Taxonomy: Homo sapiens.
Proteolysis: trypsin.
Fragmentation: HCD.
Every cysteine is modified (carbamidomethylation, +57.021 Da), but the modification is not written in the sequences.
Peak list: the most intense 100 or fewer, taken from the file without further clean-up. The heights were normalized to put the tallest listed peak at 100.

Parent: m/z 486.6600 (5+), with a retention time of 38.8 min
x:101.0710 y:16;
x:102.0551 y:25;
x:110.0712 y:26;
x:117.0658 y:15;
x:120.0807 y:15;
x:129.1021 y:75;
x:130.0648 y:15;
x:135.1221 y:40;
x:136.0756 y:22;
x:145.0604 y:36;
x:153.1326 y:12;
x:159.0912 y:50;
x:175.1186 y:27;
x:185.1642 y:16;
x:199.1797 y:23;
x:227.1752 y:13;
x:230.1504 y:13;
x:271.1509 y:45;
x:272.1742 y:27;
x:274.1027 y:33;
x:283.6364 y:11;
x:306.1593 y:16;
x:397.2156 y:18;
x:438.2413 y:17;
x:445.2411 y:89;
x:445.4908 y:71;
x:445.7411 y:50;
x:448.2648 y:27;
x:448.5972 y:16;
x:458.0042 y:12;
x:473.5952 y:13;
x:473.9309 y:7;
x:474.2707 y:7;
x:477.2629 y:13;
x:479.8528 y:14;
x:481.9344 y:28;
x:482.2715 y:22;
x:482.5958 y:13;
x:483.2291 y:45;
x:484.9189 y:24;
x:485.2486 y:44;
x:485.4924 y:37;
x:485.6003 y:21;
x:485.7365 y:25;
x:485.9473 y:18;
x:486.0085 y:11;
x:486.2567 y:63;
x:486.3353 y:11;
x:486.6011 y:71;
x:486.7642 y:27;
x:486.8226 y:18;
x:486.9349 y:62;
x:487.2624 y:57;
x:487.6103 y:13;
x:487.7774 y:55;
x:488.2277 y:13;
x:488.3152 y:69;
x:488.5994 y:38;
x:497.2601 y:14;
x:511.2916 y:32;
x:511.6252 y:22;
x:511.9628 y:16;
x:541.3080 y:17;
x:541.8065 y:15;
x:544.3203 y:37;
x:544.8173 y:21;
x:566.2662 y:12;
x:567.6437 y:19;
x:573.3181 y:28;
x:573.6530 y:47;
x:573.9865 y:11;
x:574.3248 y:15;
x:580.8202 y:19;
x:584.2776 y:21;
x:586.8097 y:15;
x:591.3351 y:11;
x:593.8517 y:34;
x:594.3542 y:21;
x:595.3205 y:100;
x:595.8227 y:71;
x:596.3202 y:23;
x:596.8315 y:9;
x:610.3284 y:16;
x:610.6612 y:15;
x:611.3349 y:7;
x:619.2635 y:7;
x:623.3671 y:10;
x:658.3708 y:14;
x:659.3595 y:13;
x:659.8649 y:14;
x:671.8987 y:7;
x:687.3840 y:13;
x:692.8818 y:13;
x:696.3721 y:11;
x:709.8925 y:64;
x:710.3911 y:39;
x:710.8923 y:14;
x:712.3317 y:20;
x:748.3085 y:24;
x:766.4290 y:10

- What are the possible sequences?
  {"RNPDTQWITKPVHKHREMR": "99%"}

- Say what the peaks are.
  101.0710 imm. Q; 102.0551 imm. E; 110.0712 imm. H; 159.0912 imm. W; 175.1186 y1; 271.1509 b2; 283.6364 b5-H2O^2+; 306.1593 y2; 397.2156 y9^3+; 473.5952 y11^3+; 473.9309 y11^3+ M+1; 483.2291 b4; 497.2601 y7^2+; 511.2916 y12^3+; 511.6252 y12^3+ M+1; 511.9628 y12^3+ M+2; 566.2662 b5-H2O; 573.3181 y13^3+; 573.6530 y13^3+ M+1; 573.9865 y13^3+ M+2; 574.3248 y13^3+ M+3; 584.2776 b5; 586.8097 y9-NH3^2+; 595.3205 y9^2+; 595.8227 y9^2+ M+1; 596.3202 y9^2+ M+2; 709.8925 y11^2+; 710.3911 y11^2+ M+1; 710.8923 y11^2+ M+2; 712.3317 b6; 766.4290 y12^2+